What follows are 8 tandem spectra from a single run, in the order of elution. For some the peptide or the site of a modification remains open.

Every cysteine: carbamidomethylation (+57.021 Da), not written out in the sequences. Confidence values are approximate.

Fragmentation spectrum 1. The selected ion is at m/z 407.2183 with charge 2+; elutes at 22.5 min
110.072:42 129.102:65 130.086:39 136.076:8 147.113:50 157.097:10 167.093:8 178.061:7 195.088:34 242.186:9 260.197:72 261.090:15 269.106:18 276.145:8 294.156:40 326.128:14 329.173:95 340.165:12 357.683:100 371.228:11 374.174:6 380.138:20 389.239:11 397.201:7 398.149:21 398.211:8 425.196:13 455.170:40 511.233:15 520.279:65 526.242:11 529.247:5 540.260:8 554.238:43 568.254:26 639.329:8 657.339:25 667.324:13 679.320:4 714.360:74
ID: VGHMELK (99%)
From protein: Dedicator of cytokinesis protein 5 (DOCK5, Q9H7D0)
Marked peaks:
110.072 42 imm. H
129.102 65 a2
130.086 39 y1-17
136.076 8 n/a
147.113 50 y1
157.097 10 b2
167.093 8 int(GH-28)
178.061 7 n/a
195.088 34 int(GH)
242.186 9 y2-18
260.197 72 y2
261.090 15 int(ME)
269.106 18 int(HM)
276.145 8 b3-18
294.156 40 b3
326.128 14 int(GHM)
329.173 95 y5^2+
340.165 12 n/a
357.683 100 y6^2+
371.228 11 y3-18
374.174 6 int(MEL)
380.138 20 int(HME-18)
389.239 11 y3
397.201 7 a4
398.149 21 int(HME)
398.211 8 precursor-18^2+
425.196 13 b4
455.170 40 int(GHME)
511.233 15 int(HMEL)
520.279 65 y4
526.242 11 a5
529.247 5 n/a
540.260 8 n/a
554.238 43 b5
568.254 26 n/a
639.329 8 y5-18
657.339 25 y5
667.324 13 b6
679.320 4 n/a
714.360 74 y6

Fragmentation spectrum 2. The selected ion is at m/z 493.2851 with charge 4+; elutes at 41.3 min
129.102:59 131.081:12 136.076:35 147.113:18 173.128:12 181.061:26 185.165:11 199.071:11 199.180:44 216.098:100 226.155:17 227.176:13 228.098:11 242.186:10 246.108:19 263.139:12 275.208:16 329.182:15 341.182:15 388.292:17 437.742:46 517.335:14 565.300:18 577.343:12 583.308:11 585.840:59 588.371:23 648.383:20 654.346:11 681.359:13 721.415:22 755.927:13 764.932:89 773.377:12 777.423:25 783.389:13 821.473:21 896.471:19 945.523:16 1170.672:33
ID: SQILSGTLPKDELAELKK (99%)
From protein: Dedicator of cytokinesis protein 5 (DOCK5, Q9H7D0)
Marked peaks:
129.102 59 y1-18
131.081 12 n/a
136.076 35 n/a
147.113 18 y1
173.128 12 n/a
181.061 26 n/a
185.165 11 n/a
199.071 11 b2-17
199.180 44 int(IL-28)
216.098 100 b2
226.155 17 int(PK)
227.176 13 int(IL)
228.098 11 int(SGT-18)
242.186 10 int(LK)
246.108 19 int(SGT)
263.139 12 n/a
275.208 16 y2
329.182 15 b3
341.182 15 int(PKD)
388.292 17 y3
437.742 46 n/a
517.335 14 y4
565.300 18 n/a
577.343 12 n/a
583.308 11 int(PKDEL)
585.840 59 y10^2+
588.371 23 y5
648.383 20 n/a
654.346 11 int(PKDELA)
681.359 13 n/a
721.415 22 y13^2+
755.927 13 y14-18^2+
764.932 89 y14^2+
773.377 12 n/a
777.423 25 n/a
783.389 13 n/a
821.473 21 y15^2+
896.471 19 n/a
945.523 16 y8
1170.672 33 y10

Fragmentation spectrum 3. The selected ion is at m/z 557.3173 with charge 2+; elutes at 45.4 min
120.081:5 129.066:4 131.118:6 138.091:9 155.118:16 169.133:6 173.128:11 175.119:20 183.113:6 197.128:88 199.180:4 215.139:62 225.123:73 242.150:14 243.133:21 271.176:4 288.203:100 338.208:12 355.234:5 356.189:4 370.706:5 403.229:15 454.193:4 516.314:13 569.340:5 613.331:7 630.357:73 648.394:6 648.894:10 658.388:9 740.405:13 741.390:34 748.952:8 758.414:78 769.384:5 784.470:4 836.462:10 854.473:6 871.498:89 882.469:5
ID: [Acetyl]-SILQNLDLR (99%)
From protein: Dedicator of cytokinesis protein 5 (DOCK5, Q9H7D0)
Marked peaks:
120.081 5 n/a
129.066 4 n/a
131.118 6 n/a
138.091 9 n/a
155.118 16 n/a
169.133 6 n/a
173.128 11 n/a
175.119 20 y1
183.113 6 n/a
197.128 88 n/a
199.180 4 n/a
215.139 62 a2
225.123 73 b2-18
242.150 14 int(LQ)
243.133 21 b2
271.176 4 y2-17
288.203 100 y2
338.208 12 b3-18
355.234 5 int(ILQ)
356.189 4 n/a
370.706 5 y6-18^2+
403.229 15 y3
454.193 4 n/a
516.314 13 y4
569.340 5 n/a
613.331 7 y5-17
630.357 73 y5
648.394 6 n/a
648.894 10 n/a
658.388 9 n/a
740.405 13 y6-18
741.390 34 y6-17
748.952 8 n/a
758.414 78 y6
769.384 5 n/a
784.470 4 n/a
836.462 10 n/a
854.473 6 y7-17
871.498 89 y7
882.469 5 n/a

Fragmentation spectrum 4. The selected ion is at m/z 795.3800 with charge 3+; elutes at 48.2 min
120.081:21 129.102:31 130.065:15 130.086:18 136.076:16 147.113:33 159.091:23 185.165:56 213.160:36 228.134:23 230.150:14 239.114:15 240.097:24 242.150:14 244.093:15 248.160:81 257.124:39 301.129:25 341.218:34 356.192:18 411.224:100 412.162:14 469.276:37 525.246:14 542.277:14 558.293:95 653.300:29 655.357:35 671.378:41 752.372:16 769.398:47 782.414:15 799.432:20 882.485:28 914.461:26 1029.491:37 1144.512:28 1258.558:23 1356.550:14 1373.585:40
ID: IVQQWNLQDNDDDQLFYTK at M+1 (90%)
From protein: Procollagen-lysine,2-oxoglutarate 5-dioxygenase 2 (PLOD2, O00469)
Marked peaks:
120.081 21 imm. F
129.102 31 y1-18
130.065 15 n/a
130.086 18 y1-17
136.076 16 imm. Y
147.113 33 y1
159.091 23 imm. W
185.165 56 a2
213.160 36 b2
228.134 23 int(VQ)
230.150 14 y2-18
239.114 15 n/a
240.097 24 n/a
242.150 14 int(LQ)
244.093 15 int(QD)
248.160 81 y2
257.124 39 int(QQ)
301.129 25 int(WN)
341.218 34 b3
356.192 18 int(VQQ)
411.224 100 y3
412.162 14 n/a
469.276 37 b4
525.246 14 n/a
542.277 14 n/a
558.293 95 y4
653.300 29 n/a
655.357 35 b5
671.378 41 y5
752.372 16 b6-17
769.398 47 b6
782.414 15 y6-17
799.432 20 y6
882.485 28 b7
914.461 26 y7
1029.491 37 y8
1144.512 28 y9
1258.558 23 y10
1356.550 14 y11-17
1373.585 40 y11

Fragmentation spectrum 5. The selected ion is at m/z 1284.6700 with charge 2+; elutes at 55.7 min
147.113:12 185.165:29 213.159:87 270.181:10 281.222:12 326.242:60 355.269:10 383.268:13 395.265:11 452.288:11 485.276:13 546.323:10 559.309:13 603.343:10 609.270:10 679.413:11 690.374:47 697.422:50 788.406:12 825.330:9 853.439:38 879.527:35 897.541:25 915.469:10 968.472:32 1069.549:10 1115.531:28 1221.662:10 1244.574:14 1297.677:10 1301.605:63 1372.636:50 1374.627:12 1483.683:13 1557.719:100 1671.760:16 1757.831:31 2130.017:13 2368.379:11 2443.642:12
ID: VLILGSGGLSIGQAGEFDYSGSQAIK at M+1 (90%)
From protein: Multifunctional protein CAD (CAD, P27708)
Marked peaks:
147.113 12 y1
185.165 29 a2
213.159 87 b2
270.181 10 n/a
281.222 12 n/a
326.242 60 b3
355.269 10 n/a
383.268 13 n/a
395.265 11 n/a
452.288 11 n/a
485.276 13 n/a
546.323 10 y5
559.309 13 n/a
603.343 10 y6
609.270 10 n/a
679.413 11 b8-18
690.374 47 y7
697.422 50 b8
788.406 12 n/a
825.330 9 n/a
853.439 38 y8
879.527 35 b10-18
897.541 25 b10
915.469 10 n/a
968.472 32 y9
1069.549 10 n/a
1115.531 28 y10
1221.662 10 n/a
1244.574 14 y11
1297.677 10 n/a
1301.605 63 y12
1372.636 50 y13
1374.627 12 n/a
1483.683 13 y14-17
1557.719 100 y15
1671.760 16 n/a
1757.831 31 y17
2130.017 13 n/a
2368.379 11 n/a
2443.642 12 n/a

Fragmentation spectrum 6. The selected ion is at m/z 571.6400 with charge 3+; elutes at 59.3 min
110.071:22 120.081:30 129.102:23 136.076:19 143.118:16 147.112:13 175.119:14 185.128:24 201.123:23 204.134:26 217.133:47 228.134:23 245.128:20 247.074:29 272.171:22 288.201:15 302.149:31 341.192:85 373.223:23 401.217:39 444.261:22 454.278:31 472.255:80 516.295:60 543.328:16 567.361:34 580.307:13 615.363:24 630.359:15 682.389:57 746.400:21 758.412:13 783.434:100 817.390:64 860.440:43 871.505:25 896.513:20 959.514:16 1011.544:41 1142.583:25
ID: PFGVAVMDITDIIHGK (99%)
From protein: Dedicator of cytokinesis protein 5 (DOCK5, Q9H7D0)
Marked peaks:
110.071 22 imm. H
120.081 30 imm. F
129.102 23 y1-18
136.076 19 n/a
143.118 16 n/a
147.112 13 y1
175.119 14 n/a
185.128 24 n/a
201.123 23 n/a
204.134 26 y2
217.133 47 a2
228.134 23 int(GVA)
245.128 20 b2
247.074 29 int(MD)
272.171 22 n/a
288.201 15 n/a
302.149 31 b3
341.192 85 y3
373.223 23 a4
401.217 39 b4
444.261 22 a5
454.278 31 y4
472.255 80 b5
516.295 60 n/a
543.328 16 n/a
567.361 34 y5
580.307 13 n/a
615.363 24 n/a
630.359 15 n/a
682.389 57 y6
746.400 21 n/a
758.412 13 n/a
783.434 100 y7
817.390 64 b8
860.440 43 n/a
871.505 25 n/a
896.513 20 y8
959.514 16 n/a
1011.544 41 y9
1142.583 25 y10

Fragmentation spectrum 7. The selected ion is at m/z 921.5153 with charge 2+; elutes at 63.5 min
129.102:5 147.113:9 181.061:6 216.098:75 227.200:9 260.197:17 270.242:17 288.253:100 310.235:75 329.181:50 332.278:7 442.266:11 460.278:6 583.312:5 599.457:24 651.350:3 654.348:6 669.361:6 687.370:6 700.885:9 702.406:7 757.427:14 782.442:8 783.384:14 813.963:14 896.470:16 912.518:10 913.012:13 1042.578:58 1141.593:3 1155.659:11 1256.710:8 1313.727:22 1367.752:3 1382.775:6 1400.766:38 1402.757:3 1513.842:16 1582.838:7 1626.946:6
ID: SQILSGTLPKDELAELK (99%)
From protein: Dedicator of cytokinesis protein 5 (DOCK5, Q9H7D0)
Marked peaks:
129.102 5 y1-18
147.113 9 y1
181.061 6 n/a
216.098 75 b2
227.200 9 n/a
260.197 17 y2
270.242 17 n/a
288.253 100 n/a
310.235 75 n/a
329.181 50 b3
332.278 7 n/a
442.266 11 b4
460.278 6 y4
583.312 5 int(PKDEL)
599.457 24 n/a
651.350 3 n/a
654.348 6 int(PKDELA)
669.361 6 b7-18
687.370 6 b7
700.885 9 y13^2+
702.406 7 y6
757.427 14 y14^2+
782.442 8 b8-18
783.384 14 n/a
813.963 14 y15^2+
896.470 16 n/a
912.518 10 precursor-18^2+
913.012 13 precursor-17^2+
1042.578 58 y9
1141.593 3 n/a
1155.659 11 y10
1256.710 8 y11
1313.727 22 y12
1367.752 3 n/a
1382.775 6 n/a
1400.766 38 y13
1402.757 3 n/a
1513.842 16 y14
1582.838 7 b15
1626.946 6 y15

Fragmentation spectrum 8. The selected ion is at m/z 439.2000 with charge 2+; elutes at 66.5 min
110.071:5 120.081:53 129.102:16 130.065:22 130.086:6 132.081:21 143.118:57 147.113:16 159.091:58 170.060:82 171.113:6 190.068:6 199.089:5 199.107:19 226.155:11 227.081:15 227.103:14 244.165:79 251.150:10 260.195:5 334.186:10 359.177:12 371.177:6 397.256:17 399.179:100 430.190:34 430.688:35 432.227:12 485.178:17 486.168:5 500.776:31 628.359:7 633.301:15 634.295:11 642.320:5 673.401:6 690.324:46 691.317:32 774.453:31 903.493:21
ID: WGSNGMPK at M+1 (55%) / WGSN[Deamidated]GMPK (30%)
From protein: Dedicator of cytokinesis protein 5 (DOCK5, Q9H7D0)
Marked peaks (first sequence):
110.071 5 n/a
120.081 53 n/a
129.102 16 y1-18
130.065 22 n/a
130.086 6 y1-17
132.081 21 n/a
143.118 57 n/a
147.113 16 y1
159.091 58 imm. W
170.060 82 n/a
171.113 6 n/a
190.068 6 n/a
199.089 5 n/a
199.107 19 n/a
226.155 11 y2-18
227.081 15 n/a
227.103 14 n/a
244.165 79 y2
251.150 10 n/a
260.195 5 n/a
334.186 10 n/a
359.177 12 n/a
371.177 6 n/a
397.256 17 n/a
399.179 100 n/a
430.190 34 precursor-17^2+
430.688 35 precursor-17^2+ M+1
432.227 12 y4
485.178 17 b5-17
486.168 5 n/a
500.776 31 n/a
628.359 7 n/a
633.301 15 y6
634.295 11 n/a
642.320 5 n/a
673.401 6 n/a
690.324 46 y7
691.317 32 n/a
774.453 31 n/a
903.493 21 n/a

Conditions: Taxon: Homo sapiens. Protease used: trypsin. Fragmentation was carried out by HCD.